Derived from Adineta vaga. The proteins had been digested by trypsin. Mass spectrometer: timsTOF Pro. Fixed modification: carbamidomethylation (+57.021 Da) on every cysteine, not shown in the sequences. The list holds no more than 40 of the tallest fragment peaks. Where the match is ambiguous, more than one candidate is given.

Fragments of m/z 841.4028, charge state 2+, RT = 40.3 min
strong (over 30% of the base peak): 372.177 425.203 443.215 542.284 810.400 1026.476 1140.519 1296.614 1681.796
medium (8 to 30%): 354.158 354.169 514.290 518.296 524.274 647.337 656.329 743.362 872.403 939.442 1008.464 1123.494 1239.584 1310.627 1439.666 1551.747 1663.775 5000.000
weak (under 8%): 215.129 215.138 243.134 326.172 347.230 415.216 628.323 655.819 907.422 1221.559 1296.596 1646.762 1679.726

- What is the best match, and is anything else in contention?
  1. ELEAVNSEYEGNLSK	99%

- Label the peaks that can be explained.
  a2: 215.138
b2: 243.134
y3: 347.230
b3-H2O: 354.169
b3: 372.177
b4-H2O: 425.203
b4: 443.215
a5: 514.290
y5: 518.296
b5-H2O: 524.274
b5: 542.284
y6: 647.337
y12(2+): 655.819
b6: 656.329
b7: 743.362
y7: 810.400
b8: 872.403
y8: 939.442
y9-H2O: 1008.464
y9: 1026.476
y10-NH3: 1123.494
y10: 1140.519
y11: 1239.584
y12: 1310.627
y13: 1439.666
parent: 1681.796

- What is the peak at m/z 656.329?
  m/z 656.329, ion b6, the first 6 residues (ELEAVN), charge 1+.